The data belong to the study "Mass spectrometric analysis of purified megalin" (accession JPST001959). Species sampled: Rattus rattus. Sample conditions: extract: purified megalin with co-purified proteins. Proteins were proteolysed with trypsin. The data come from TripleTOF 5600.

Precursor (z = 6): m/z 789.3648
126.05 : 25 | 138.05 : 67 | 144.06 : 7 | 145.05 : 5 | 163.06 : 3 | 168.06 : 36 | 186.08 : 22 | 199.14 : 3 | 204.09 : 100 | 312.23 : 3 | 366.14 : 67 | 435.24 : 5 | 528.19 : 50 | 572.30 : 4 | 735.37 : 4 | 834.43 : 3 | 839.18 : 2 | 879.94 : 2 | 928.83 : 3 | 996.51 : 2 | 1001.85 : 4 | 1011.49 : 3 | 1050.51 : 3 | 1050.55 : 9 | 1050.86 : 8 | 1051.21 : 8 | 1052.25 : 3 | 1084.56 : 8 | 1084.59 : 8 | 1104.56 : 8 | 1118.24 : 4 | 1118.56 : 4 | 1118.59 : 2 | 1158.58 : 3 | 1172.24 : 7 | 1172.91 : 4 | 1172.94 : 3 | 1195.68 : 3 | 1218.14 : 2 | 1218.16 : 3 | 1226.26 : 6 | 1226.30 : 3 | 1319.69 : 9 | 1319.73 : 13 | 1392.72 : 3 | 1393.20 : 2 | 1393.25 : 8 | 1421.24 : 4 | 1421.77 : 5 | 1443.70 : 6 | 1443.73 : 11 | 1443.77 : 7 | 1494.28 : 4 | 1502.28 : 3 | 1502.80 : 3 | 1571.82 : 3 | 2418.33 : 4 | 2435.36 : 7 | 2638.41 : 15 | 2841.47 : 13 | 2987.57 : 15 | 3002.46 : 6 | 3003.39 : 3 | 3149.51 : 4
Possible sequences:
1. VVLVN(HexNAc5Hex7Fuc1)TTHKPFDIHVYHPYR | highly likely
Elemental formula: C203H316N36O92
Calculated monoisotopic mass: 4730.1155 Da
Mass error: +6.3 ppm
Neutral mass: 4730.145 Da
Residues the ladder does not order: V4-H8, P10-D12, I13-H14, P18-R20
Peak identities: oxonium HexNAc fragment at 138.05; oxonium HexNAc fragment at 144.06; oxonium HexNAc-2H2O at 168.06; oxonium HexNAc-H2O at 186.08; b2 at 199.14; oxonium HexNAc at 204.09; b3 at 312.23; oxonium HexHexNAc at 366.14; y3 at 435.24; oxonium Hex2HexNAc at 528.19; y4 at 572.30; y5 at 735.37; y6 at 834.43; Y1+Fuc+++ at 928.83; Y2+Fuc+++ at 996.51; Y3+++ at 1001.85; y8 at 1084.56; Y0++ at 1218.16; Y1++ at 1319.69; Y1+Fuc++ at 1392.72; Y2++ at 1421.24; y11 at 1443.73; Y2+Fuc++ at 1494.28; Y3++ at 1502.28; y12 at 1571.82; Y1 at 2638.41; Y2 at 2841.47; Y2+Fuc at 2987.57